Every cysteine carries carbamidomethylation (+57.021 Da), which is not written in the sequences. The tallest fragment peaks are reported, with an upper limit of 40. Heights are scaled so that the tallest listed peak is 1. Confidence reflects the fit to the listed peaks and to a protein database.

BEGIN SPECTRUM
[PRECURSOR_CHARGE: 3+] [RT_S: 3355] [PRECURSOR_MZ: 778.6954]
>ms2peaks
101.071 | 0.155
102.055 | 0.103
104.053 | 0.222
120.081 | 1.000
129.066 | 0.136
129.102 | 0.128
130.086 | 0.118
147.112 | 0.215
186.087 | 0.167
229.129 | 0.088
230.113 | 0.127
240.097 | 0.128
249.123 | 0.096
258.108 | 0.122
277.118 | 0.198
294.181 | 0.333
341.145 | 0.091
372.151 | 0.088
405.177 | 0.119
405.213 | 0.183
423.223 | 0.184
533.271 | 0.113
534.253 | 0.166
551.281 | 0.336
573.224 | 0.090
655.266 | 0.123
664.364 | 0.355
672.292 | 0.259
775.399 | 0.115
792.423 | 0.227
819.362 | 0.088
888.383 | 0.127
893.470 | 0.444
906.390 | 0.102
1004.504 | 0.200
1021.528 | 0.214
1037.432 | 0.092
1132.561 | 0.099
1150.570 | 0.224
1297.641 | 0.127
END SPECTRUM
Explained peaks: a2 at 101.071, E immonium at 102.055, M immonium at 104.053, F immonium at 120.081, b2 at 129.066, y1-H2O at 129.102, y1-NH3 at 130.086, y1 at 147.112, b3 at 186.087, int QT at 230.113, int EQ-H2O at 240.097, int FE-CO at 249.123, int EQ at 258.108, int FE at 277.118, y2 at 294.181, b5 at 372.151, int FEQ at 405.177, y3-H2O at 405.213, y3 at 423.223, y4-H2O at 533.271, y4-NH3 at 534.253, y4 at 551.281, b7 at 573.224, b8-NH3 at 655.266, y5 at 664.364, b8 at 672.292, y6-NH3 at 775.399, y6 at 792.423, b9 at 819.362, b10-H2O at 888.383, y7 at 893.470, b10 at 906.390, y8-NH3 at 1004.504, y8 at 1021.528, b11 at 1037.432, y9-H2O at 1132.561, y9 at 1150.570, y10 at 1297.641
Potential peptides:
* AGGAN(deam)SNVFSMFEQTQIQEFK (0.75)
* anything else (0.25)
Measured neutral mass: 2333.064 Da

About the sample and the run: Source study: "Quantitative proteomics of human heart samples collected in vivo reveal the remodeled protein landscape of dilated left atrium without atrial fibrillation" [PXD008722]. The sample was sourced from Homo sapiens. Digestion protease: trypsin. The fragmentation method was HCD, and the measurements were made on Q Exactive.